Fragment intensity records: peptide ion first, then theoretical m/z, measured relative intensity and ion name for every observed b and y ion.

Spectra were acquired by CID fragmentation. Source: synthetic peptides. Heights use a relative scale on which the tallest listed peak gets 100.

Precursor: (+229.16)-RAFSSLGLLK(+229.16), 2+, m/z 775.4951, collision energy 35
moz = 376.276; y = 100; label = y1
moz = 386.271; y = 28; label = b1
moz = 386.778; y = 4; label = y5(2+)
moz = 430.294; y = 5; label = y6(2+)
moz = 457.308; y = 9; label = b2
moz = 473.810; y = 4; label = y7(2+)
moz = 474.777; y = 7; label = b7(2+)
moz = 489.360; y = 49; label = y2
moz = 531.319; y = 16; label = b8(2+)
moz = 587.861; y = 18; label = b9(2+)
moz = 602.444; y = 14; label = y3
moz = 604.377; y = 8; label = b3
moz = 659.465; y = 47; label = y4
moz = 691.409; y = 7; label = b4
moz = 859.581; y = 20; label = y6
moz = 891.525; y = 18; label = b6
moz = 946.613; y = 24; label = y7
moz = 948.546; y = 16; label = b7
moz = 1061.630; y = 34; label = b8
moz = 1093.682; y = 26; label = y8
moz = 1164.719; y = 70; label = y9
moz = 1174.715; y = 66; label = b9

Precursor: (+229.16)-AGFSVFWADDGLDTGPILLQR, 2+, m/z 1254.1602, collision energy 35
moz = 358.229; y = 3; label = b2
moz = 505.297; y = 11; label = b3
moz = 529.346; y = 5; label = y4
moz = 563.335; y = 3; label = y10(2+)
moz = 592.329; y = 11; label = b4
moz = 691.398; y = 8; label = b5
moz = 739.482; y = 5; label = y6
moz = 796.504; y = 16; label = y7
moz = 838.466; y = 24; label = b6
moz = 897.552; y = 84; label = y8
moz = 1012.579; y = 5; label = y9
moz = 1024.545; y = 22; label = b7
moz = 1075.549; y = 3; label = y19(2+)
moz = 1095.583; y = 30; label = b8
moz = 1104.060; y = 3; label = y20(2+)
moz = 1125.663; y = 8; label = y10
moz = 1182.684; y = 89; label = y11
moz = 1210.609; y = 68; label = b9
moz = 1297.711; y = 54; label = y12
moz = 1325.636; y = 100; label = b10
moz = 1382.658; y = 3; label = b11
moz = 1412.738; y = 14; label = y13
moz = 1483.775; y = 22; label = y14
moz = 1495.742; y = 11; label = b12
moz = 1610.769; y = 59; label = b13
moz = 1669.854; y = 16; label = y15
moz = 1711.817; y = 5; label = b14
moz = 1816.923; y = 19; label = y16
moz = 1865.891; y = 5; label = b16
moz = 1978.975; y = 5; label = b17

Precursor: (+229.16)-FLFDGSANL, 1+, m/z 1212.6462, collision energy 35
moz = 377.239; y = 5; label = b1
moz = 490.323; y = 12; label = b2
moz = 637.391; y = 12; label = b3
moz = 752.418; y = 100; label = b4
moz = 809.440; y = 7; label = b5
moz = 836.415; y = 2; label = y8
moz = 896.472; y = 18; label = b6
moz = 967.509; y = 21; label = b7
moz = 1081.552; y = 53; label = b8